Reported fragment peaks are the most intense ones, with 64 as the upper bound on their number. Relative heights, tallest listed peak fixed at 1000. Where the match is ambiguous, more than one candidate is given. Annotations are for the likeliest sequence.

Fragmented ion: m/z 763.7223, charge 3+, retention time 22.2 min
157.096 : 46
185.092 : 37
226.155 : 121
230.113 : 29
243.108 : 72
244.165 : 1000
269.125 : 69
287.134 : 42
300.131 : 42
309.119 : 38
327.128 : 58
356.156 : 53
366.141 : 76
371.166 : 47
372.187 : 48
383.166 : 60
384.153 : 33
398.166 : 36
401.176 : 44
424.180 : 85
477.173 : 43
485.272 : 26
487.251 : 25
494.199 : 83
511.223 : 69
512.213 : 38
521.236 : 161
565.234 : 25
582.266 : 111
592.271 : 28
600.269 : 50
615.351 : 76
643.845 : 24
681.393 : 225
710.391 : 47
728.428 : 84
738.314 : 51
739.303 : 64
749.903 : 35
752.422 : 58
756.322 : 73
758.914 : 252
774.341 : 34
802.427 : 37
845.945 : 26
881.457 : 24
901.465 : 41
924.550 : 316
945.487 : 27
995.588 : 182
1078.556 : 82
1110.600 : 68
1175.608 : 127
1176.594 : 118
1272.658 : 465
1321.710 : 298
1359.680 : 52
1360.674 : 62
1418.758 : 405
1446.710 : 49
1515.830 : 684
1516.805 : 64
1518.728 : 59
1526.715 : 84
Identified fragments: 244.17 (y2 +PK), 487.25 (y4 +QD), 615.35 (y5 +K), 728.43 (y6 +I), 924.55 (y8 +PV), 995.59 (y9 +A), 1110.60 (y10 +D), 1321.71 (y12 +PN), 1418.76 (y13 +P), 1515.83 (y14 +P), 243.11 (b3 +GGQ), 300.13 (b4 +G), 401.18 (b5 +T), 600.27 (b7 +QA), 774.34 (b9 +SS), 226.16 (y2-18), 749.90 (y14-17^2), 383.17 (b5-18), 384.15 (b5-17), 511.22 (b6-18), 512.21 (b6-17), 582.27 (b7-18), 756.32 (b9-18), 157.10 (SP-28 internal), 185.09 (SP internal), 230.11 (TQ internal), 269.13 (QGT-18 internal), 287.13 (QGT internal), 327.13 (PND internal), 372.19 (KQD internal), 398.17 (PNDA internal), 424.18 (PPND internal), 485.27 (IKQD internal), 521.24 (PPPND internal), 592.27 (PPPNDA internal), 681.39 (PVIKQD internal)
Peptide: GGQGTQASSPPPNDAPVIKQDPK
Match probability: 0.99
Mods: none; Monoisotopic mass: 2288.1397 Da; Error: +2.3 ppm; Share of listed intensity explained: 69%; Bond coverage: 14 of 22; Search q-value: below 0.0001; Source protein: AMP-activated protein kinase glycogen-binding domain-containing protein (SMACR_07073, A0A8S8ZLW7); Location: 1316-1338; Order not fixed by the main ion series: G1-Q3, Q6-A7, P12-N13, P16-V17, Q20-D21, P22-K23

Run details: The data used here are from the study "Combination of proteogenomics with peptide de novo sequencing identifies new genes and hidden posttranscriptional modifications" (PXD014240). The sample was prepared from Sordaria macrospora. Conditions of this sample: strain: R19027 (wild type); genotype: wild type; genome: PRJNA391581; material: mycelium; time: 7 days; medium: BMM liquid medium; method: trypsin digestion, pH 8. Proteins were subjected to digestion with trypsin.